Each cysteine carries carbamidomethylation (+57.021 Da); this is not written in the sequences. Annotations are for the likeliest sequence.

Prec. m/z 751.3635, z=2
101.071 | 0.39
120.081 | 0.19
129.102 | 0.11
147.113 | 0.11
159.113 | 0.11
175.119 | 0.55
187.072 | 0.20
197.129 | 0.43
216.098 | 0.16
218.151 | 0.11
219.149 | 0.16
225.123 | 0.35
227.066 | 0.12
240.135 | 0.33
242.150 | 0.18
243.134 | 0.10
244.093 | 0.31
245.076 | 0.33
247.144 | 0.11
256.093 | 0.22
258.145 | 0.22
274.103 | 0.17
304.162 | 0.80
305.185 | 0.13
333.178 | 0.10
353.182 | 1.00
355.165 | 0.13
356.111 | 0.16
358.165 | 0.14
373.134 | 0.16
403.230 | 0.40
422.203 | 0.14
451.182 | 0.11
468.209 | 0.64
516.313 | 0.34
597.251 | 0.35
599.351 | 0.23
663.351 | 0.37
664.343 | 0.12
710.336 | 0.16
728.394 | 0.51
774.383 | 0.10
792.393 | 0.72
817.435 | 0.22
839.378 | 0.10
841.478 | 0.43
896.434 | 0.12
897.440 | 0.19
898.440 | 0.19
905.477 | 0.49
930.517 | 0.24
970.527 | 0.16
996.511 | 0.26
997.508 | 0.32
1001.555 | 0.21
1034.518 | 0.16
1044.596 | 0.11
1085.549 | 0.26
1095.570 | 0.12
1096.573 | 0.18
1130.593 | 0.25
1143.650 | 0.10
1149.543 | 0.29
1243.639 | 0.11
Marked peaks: 101.071: immonium Q, 175.119: y1, 197.129: a2, 216.098: int(QD-CO), 225.123: b2, 227.066: int(DE-H2O), 242.150: int(LQ), 243.134: int(EL), 244.093: int(QD), 245.076: int(DE), 304.162: y2, 353.182: b3, 373.134: int(QDE), 403.230: y3, 451.182: b4-NH3, 468.209: b4, 516.313: y4, 597.251: b5, 599.351: y5-CH4SO, 663.351: y5, 710.336: b6, 728.394: y6-CH4SO, 774.383: y6-H2O, 792.393: y6, 839.378: b7, 841.478: y7-CH4SO, 905.477: y7, 970.527: y8-CH4SO, 1034.518: y8, 1085.549: y9-CH4SO, 1149.543: y9
Shortlist:
* [-17.0265]-QLQDELEM[+15.9949]LVER [99%]
Modifications: cyclisation to pyroglutamate on the N-terminus and oxidation on M8; Chemical formula: C63H104N16O24S; Precursor error: -0.4 ppm; Intensity explained: 66%; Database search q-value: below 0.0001; Residues whose order the peaks leave open: Q1-L2

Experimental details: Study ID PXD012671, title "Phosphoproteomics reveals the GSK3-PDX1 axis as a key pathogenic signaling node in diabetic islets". The study covers Homo sapiens and Mus musculus. Experimental condition: material: pancreatic islets. The digest was prepared with trypsin. The mass spectrometer used was Q Exactive, with HCD as the fragmentation method.